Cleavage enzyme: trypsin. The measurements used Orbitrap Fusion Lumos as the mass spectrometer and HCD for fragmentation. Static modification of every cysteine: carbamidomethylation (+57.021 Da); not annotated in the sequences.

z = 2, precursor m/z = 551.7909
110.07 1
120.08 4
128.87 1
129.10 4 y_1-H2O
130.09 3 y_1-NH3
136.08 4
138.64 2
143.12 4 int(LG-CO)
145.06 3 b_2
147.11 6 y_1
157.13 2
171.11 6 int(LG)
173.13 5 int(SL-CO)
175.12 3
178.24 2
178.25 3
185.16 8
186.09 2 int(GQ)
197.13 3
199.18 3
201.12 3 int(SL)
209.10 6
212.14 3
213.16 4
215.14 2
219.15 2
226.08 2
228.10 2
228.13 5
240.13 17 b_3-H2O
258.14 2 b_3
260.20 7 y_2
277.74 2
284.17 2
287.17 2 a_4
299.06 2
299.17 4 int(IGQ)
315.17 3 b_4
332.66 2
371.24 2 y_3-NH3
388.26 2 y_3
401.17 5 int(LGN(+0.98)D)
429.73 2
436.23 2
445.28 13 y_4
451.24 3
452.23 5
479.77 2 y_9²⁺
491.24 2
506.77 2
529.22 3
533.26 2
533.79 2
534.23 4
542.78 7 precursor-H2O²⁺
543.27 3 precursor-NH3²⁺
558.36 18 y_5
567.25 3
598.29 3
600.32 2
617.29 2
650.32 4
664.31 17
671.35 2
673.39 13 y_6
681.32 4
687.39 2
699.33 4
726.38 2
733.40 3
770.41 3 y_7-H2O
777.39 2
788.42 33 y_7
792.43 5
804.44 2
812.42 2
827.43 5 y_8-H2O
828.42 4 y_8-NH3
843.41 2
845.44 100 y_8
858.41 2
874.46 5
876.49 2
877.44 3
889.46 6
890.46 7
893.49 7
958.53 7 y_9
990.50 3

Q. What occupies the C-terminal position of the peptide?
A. Residue: lysine (K).

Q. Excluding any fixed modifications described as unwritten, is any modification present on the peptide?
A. Yes, it is modified: deamidation on N5.

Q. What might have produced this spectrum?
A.
1) GSLGN(+0.98)DIGQIK 99%

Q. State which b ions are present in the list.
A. b2, b3 and b4.